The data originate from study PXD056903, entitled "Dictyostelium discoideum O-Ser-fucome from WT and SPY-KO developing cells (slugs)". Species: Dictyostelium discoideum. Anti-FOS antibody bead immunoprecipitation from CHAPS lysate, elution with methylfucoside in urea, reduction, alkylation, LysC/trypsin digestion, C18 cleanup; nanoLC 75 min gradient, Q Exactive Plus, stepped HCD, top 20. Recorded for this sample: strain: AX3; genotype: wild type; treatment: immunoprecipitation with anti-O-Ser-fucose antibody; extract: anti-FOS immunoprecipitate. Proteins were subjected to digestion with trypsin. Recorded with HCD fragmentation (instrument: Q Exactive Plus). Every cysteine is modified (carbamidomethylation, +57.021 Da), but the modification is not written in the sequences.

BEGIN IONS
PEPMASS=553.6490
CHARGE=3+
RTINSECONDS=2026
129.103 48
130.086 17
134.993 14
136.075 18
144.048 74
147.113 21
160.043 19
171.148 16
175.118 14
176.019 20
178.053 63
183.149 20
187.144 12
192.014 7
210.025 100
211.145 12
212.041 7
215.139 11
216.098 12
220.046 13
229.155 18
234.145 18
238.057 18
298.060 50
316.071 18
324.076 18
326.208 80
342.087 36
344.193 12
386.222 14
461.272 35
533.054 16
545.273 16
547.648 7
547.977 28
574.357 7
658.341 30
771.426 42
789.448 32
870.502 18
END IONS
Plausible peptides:
* KEAESILVNTIVQSK (prob. 0.99)
Modified residues: none | Calculated mass: 1657.9251 Da | Precursor mass error: +0.1 ppm | Organism: Dictyostelium discoideum | Precursor neutral mass: 1657.925 Da
Peaks accounted for:
  129.103 y1-H2O
  130.086 y1-NH3
  147.113 y1
  234.145 y2
  344.193 y3-H2O
  461.272 y4
  547.648 parent-H2O^3
  547.977 parent-NH3^3
  574.357 y5
  658.341 b6
  771.426 b7
  789.448 y7
  870.502 b8